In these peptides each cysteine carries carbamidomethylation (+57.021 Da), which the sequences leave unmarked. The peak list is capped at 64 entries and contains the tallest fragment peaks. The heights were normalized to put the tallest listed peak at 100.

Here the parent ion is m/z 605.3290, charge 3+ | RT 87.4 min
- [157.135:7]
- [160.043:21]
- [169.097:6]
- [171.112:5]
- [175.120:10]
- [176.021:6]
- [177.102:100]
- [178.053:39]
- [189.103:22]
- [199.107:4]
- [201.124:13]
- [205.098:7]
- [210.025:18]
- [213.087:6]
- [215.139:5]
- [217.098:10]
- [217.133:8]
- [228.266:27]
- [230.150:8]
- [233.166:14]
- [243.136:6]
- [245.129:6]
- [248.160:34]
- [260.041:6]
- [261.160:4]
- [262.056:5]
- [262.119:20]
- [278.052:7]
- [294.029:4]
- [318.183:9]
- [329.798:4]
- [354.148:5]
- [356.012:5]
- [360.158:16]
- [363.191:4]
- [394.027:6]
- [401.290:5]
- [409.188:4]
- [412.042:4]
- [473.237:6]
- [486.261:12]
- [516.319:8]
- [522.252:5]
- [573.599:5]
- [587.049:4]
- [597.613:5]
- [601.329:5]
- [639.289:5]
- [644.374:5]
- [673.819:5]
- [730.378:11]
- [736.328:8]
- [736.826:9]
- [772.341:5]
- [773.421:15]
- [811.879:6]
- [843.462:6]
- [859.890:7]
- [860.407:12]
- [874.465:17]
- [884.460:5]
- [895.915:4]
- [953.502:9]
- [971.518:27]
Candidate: IEKPDFLPTEQDILR, probability 0.99
Modifications: none
Elemental formula: C82H132N20O26
Precursor error: +1.7 ppm
Observed mass: 1812.965 Da
Order not fixed by the main ion series: I1-E2, K3-F6
Peaks accounted for:
  175.120 y1
  215.139 a2
  243.136 b2
  401.290 y3
  486.261 y8^2
  516.319 y4
  644.374 y5
  730.378 b6
  773.421 y6
  843.462 b7
  874.465 y7
  953.502 y8-H2O
  971.518 y8

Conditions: organism=Temnothorax nylanderi. The enzyme used for digestion was trypsin. Instrument = Q Exactive HF; fragmentation = HCD.